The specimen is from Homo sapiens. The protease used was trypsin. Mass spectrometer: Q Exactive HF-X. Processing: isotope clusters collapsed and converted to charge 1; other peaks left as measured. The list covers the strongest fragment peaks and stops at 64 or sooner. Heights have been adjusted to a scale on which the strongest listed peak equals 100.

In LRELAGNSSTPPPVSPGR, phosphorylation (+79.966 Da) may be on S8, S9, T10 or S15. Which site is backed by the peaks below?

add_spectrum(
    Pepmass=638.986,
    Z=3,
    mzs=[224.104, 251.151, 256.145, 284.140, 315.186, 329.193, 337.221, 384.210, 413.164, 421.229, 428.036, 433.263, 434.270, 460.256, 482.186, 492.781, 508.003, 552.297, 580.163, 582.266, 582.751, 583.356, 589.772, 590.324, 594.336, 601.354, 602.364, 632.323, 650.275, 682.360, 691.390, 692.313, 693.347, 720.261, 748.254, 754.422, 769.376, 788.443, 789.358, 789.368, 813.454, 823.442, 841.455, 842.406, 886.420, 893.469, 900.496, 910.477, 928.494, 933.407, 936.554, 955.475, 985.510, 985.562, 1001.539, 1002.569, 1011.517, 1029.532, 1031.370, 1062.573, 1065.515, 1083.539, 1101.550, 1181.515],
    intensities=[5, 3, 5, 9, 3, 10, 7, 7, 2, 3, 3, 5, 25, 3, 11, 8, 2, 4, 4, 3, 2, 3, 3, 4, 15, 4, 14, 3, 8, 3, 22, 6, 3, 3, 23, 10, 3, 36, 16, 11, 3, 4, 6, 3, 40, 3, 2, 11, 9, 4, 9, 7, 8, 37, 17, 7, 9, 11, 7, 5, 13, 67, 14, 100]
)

LRELAGNSSTPPPVS[Phospho]PGR, with S15 as the site. What is seen for y7+ at 789.368, y8+ at 886.420 and b10+ at 1029.532 fits S15 and does not fit T10. S15 accounts for y7+ at 789.368, y8+ at 886.420 and b10+ at 1029.532, which S9 cannot do. Agreement with y7+ at 789.368, y8+ at 886.420 and b10+ at 1029.532 is found for S15 but not for S8.

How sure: 0.99
Assigned peaks:
329.19 y3+
421.23 b8++
583.36 b5+
594.34 y6-H3PO4+
691.39 y7-H3PO4+
692.31 y6+
754.42 b7+
788.44 y8-H3PO4+
789.37 y7+
813.45 a8+
823.44 b8-H2O+
841.46 b8+
842.41 b16++
886.42 y8+
900.50 a9+
910.48 b9-H2O+
928.49 b9+
1001.54 a10+
1011.52 b10-H2O+
1029.53 b10+